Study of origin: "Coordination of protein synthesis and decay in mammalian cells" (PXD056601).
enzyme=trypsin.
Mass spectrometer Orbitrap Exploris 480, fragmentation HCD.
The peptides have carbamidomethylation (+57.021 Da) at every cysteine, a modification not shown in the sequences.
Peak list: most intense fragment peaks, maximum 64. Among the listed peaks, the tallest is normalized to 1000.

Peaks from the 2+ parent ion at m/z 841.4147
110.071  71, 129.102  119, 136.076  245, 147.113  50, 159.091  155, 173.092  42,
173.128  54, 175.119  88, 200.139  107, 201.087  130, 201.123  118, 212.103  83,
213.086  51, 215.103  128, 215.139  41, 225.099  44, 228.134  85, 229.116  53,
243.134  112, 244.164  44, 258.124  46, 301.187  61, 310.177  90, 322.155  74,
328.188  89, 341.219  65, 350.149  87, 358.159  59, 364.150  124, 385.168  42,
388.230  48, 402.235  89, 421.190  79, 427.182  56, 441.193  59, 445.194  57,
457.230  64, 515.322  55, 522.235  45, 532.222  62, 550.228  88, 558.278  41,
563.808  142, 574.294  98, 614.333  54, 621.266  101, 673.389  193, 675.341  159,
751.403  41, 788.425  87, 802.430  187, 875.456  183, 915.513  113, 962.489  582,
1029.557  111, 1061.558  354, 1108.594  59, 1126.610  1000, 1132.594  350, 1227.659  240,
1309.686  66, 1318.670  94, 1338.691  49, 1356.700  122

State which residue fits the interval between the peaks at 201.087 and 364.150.
Delta = 163.063; match: tyrosine (Y) (residue mass 163.063).

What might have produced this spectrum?
AEYWAVSSLTGENVR (prob. 0.99)

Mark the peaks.
ion	m/z
y9	962.489
y10	1061.558
y11	1132.594
Imm-Y	136.076
y8	875.456
y6	675.341
Imm-W	159.091
b2	201.087
b3	364.150
b5	621.266
y5	574.294
y12	1318.670
b4	550.228
y1	175.119
y7	788.425
internal YWA	421.190
b4-H2O	532.222
y3	388.230
a4	522.235
a2	173.092